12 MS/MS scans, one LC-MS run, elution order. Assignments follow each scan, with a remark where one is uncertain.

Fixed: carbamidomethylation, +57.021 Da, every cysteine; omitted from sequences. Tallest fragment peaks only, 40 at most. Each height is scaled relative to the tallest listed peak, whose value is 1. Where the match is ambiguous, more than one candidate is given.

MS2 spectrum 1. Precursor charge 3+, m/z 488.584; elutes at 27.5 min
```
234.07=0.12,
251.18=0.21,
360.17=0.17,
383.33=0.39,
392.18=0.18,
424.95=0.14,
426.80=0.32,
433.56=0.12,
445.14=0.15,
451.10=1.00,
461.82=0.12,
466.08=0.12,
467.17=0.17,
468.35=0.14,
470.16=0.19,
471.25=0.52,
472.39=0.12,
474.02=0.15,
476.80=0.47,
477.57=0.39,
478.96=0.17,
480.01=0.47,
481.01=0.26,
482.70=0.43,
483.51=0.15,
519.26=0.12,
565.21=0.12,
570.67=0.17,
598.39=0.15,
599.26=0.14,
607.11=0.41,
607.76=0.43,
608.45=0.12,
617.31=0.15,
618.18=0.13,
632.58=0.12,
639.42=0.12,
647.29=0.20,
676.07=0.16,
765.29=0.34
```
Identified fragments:
b_2+: 251.18
b_6++: 383.33
y_10+++: 451.10
y_3-H2O+: 467.17
prec-H2O+++: 482.70
y_4+: 598.39
y_9++: 607.76
y_10++: 676.07
b_6+: 765.29
Suggested sequence: LHDRNETLFYR
Confidence: 70%

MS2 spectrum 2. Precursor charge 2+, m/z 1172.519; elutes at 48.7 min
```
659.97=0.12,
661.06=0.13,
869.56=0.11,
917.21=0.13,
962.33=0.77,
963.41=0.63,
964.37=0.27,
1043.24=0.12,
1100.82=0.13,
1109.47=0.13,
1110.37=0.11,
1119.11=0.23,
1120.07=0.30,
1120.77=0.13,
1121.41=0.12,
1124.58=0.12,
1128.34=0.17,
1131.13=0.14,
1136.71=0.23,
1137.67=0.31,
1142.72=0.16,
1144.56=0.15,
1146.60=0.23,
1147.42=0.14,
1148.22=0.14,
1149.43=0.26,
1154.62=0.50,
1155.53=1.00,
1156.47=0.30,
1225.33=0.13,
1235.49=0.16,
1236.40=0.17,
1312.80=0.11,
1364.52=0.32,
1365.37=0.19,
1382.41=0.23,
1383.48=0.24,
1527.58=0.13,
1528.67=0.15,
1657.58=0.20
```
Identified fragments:
y_9+: 962.33
b_10+: 1109.47
b_10+ isotope: 1110.37
y_12+: 1235.49
y_13+: 1364.52
y_13+ isotope: 1365.37
b_13+: 1382.41
b_13+ isotope: 1383.48
y_14+: 1527.58
y_14+ isotope: 1528.67
Suggested sequence: MLSDGAIEYEDGTPATESQMAK
Confidence: 60%

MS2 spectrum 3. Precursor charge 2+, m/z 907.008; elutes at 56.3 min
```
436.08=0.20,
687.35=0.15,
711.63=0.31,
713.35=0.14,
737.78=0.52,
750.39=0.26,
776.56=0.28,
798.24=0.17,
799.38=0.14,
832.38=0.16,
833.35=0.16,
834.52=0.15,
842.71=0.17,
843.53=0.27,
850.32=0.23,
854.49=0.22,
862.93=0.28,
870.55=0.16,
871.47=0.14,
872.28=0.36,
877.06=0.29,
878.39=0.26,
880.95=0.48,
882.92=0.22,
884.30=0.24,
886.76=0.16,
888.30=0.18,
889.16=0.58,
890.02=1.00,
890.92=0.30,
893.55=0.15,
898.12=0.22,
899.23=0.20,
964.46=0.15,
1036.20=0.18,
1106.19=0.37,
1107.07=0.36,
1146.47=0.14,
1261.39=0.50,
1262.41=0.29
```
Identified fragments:
y_6+: 687.35
b_7+: 798.24
y_8-NH3+: 870.55
prec-H2O++: 898.12
Suggested sequence: KKVEAELQEALANLEK
Confidence: 90%

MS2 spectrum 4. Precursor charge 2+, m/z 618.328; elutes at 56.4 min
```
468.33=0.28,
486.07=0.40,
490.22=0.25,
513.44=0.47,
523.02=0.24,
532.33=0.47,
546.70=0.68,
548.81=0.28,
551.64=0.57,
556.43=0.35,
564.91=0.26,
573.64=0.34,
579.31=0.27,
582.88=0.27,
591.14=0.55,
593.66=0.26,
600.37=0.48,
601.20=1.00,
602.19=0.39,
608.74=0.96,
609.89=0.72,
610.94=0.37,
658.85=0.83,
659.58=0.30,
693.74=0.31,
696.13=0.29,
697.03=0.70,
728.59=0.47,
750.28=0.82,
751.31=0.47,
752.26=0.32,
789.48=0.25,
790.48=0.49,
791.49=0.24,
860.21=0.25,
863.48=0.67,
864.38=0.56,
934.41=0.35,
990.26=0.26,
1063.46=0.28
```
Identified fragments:
b_5+: 486.07
y_9++: 532.33
b_6+: 601.20
b_6+ isotope: 602.19
y_6+: 750.28
y_6+ isotope: 751.31
y_7+: 863.48
y_8+: 934.41
b_9+: 990.26
y_9+: 1063.46
Suggested sequence: TAEAIDEFLVK
Confidence: 75%

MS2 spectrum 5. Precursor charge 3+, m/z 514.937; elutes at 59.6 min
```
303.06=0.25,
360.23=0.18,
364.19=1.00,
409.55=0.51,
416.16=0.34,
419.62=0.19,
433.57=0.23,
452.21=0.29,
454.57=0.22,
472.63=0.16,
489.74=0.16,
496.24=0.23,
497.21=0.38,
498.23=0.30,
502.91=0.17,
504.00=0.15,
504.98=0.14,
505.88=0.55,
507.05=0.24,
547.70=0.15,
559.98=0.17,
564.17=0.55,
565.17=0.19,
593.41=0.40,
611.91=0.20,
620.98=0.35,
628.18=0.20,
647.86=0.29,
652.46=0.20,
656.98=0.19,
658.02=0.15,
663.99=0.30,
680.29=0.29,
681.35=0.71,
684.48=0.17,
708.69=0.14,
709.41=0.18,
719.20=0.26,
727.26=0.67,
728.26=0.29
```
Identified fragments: none made
Suggested sequence: unknown

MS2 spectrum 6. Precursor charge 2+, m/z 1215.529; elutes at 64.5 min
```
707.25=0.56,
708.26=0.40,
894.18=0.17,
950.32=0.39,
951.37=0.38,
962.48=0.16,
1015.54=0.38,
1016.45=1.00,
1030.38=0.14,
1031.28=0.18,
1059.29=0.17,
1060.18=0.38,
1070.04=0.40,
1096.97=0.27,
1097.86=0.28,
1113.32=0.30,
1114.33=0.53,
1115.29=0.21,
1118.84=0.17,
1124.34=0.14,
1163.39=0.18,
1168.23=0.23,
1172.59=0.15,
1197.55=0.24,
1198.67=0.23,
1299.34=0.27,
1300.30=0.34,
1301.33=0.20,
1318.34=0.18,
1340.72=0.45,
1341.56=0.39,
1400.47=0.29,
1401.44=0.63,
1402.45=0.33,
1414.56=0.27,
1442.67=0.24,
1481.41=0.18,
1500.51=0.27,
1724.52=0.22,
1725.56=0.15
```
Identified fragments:
y_6+: 707.25
y_8+: 950.32
y_17++: 1015.54
b_9+: 1030.38
y_9+: 1113.32
y_11+ or b_12-H2O+: 1299.34
y_12+: 1400.47
Suggested sequence: VVDSPCCLVTGEYGWSANMER
Confidence: 90%

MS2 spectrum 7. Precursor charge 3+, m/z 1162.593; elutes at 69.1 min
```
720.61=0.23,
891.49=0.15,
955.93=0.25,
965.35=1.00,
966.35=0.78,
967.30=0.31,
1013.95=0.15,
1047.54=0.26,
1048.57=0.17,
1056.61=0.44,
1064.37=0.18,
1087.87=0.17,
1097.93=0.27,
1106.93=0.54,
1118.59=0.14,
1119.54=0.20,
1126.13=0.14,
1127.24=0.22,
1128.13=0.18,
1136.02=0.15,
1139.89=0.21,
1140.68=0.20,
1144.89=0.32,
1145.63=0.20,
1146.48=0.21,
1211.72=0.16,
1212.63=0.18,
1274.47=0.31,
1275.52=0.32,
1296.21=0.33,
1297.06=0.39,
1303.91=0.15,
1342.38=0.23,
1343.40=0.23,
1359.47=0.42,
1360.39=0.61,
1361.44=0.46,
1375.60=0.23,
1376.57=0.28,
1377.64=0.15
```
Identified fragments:
b_17++: 891.49
b_18++: 955.93
y_9+: 1064.37
b_21++: 1106.93
b_23++: 1211.72
y_11+: 1274.47
y_12+: 1375.60
Suggested sequence: RQPEGPKPGFMVDGATIETVTPIPYDVTNDLK
Confidence: 60%

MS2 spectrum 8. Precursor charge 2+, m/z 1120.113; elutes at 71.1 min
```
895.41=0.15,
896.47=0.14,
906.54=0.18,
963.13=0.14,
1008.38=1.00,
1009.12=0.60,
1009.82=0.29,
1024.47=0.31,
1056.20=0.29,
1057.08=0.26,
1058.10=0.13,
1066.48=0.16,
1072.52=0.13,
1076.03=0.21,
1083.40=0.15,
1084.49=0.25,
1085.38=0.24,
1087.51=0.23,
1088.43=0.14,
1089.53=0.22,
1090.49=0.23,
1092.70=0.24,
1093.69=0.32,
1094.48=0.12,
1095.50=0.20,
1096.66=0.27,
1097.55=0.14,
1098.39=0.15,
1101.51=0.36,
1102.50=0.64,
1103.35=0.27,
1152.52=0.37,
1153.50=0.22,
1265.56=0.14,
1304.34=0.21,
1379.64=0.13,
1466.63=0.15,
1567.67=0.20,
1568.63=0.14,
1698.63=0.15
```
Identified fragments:
y_9+: 895.41
y_18++: 906.54
y_19++: 963.13
y_10+: 1024.47
b_10+: 1087.51
b_10+ isotope: 1088.43
y_11+: 1095.50
y_12+: 1152.52
y_12+ isotope: 1153.50
y_13+: 1265.56
y_14+: 1379.64
y_15+: 1466.63
y_16+: 1567.67
y_16+ isotope: 1568.63
Suggested sequence: NTVIIMTSNLGAEHLLSGLAGK
Confidence: 99%

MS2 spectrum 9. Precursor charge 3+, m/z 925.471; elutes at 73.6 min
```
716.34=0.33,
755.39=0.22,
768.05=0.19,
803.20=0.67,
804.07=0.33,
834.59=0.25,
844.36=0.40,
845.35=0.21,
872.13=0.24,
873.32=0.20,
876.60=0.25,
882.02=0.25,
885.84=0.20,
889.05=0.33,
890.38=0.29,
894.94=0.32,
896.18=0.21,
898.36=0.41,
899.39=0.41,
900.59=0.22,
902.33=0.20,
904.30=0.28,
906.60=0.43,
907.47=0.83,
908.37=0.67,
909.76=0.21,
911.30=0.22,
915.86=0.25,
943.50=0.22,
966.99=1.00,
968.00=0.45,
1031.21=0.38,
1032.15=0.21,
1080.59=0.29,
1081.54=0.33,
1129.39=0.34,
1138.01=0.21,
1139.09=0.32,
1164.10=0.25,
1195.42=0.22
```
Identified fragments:
y_6+: 716.34
y_13++ or b_20+++: 768.05
y_21+++ or b_22+++: 834.59
y_7+: 844.36
y_7+ isotope: 845.35
y_8+: 943.50
y_16++: 966.99
y_17++: 1031.21
y_18++: 1080.59
y_19++: 1138.01
Suggested sequence: SSVLLDVKPWDDETDMVKLEEAVR
Confidence: 90%

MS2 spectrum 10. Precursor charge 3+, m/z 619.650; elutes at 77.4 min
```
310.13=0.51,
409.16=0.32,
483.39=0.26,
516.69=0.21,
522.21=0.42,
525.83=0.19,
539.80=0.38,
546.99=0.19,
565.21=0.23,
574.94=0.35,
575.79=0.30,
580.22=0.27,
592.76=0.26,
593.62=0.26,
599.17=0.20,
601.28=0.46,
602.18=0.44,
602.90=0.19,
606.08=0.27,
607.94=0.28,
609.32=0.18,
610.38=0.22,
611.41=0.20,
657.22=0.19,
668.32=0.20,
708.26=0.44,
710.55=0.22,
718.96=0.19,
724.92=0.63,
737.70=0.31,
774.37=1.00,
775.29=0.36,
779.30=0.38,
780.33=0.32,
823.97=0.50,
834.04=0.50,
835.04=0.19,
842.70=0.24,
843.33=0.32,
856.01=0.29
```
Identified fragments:
y_2+: 310.13
y_3+: 409.16
y_7++: 483.39
y_4+: 522.21
b_11++: 539.80
y_11++: 657.22
b_13++: 668.32
y_5+: 708.26
b_14++: 724.92
b_15++: 774.37
y_6+: 779.30
y_15++: 843.33
b_16++: 856.01
Suggested sequence: TAAATQFGSGWAWLVYK
Confidence: 99%

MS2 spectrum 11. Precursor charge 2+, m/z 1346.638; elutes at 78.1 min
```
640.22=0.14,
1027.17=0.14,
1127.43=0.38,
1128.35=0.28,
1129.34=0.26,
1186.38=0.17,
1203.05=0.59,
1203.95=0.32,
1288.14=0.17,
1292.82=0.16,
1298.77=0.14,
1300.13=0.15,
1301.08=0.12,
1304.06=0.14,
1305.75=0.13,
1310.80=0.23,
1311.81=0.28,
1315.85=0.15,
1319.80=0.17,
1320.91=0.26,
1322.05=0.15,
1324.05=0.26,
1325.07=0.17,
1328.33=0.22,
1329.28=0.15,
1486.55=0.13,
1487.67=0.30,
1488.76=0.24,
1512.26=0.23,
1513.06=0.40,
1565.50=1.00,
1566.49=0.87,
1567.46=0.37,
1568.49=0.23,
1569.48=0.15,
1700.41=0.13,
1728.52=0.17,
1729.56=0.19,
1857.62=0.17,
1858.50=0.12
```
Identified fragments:
b_5+: 640.22
y_20++: 1027.17
b_10+: 1127.43
b_10+ isotope: 1128.35
y_10+: 1129.34
y_11+: 1186.38
y_15+: 1565.50
y_15+ isotope: 1566.49
y_16+: 1728.52
y_16+ isotope: 1729.56
Suggested sequence: WPLGWPVGAYPGPQGPYYCGVGADK
Confidence: 60%

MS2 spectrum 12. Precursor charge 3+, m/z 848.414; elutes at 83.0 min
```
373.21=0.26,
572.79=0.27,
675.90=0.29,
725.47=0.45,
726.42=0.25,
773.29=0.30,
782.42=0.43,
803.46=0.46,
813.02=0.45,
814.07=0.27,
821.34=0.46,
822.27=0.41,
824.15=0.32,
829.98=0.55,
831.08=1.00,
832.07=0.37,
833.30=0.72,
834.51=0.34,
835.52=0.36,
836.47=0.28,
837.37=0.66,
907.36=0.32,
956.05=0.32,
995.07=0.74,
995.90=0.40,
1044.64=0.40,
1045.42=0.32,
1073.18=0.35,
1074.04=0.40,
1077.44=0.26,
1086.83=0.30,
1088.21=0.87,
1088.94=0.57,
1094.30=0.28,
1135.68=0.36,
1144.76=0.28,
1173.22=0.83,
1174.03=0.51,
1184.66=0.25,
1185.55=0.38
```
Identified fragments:
y_3+: 373.21
b_11++: 675.90
b_12++: 725.47
b_13++: 782.42
y_7+: 833.30
y_9+: 1094.30
b_19++: 1135.68
b_20++: 1185.55
Suggested sequence: LAEQAERYEEMVNFMDTLVVR
Confidence: 80%

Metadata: Proteins were cut into peptides with trypsin. The method of fragmentation was CID. Fragment masses are of low resolution, good to about 0.5 m/z.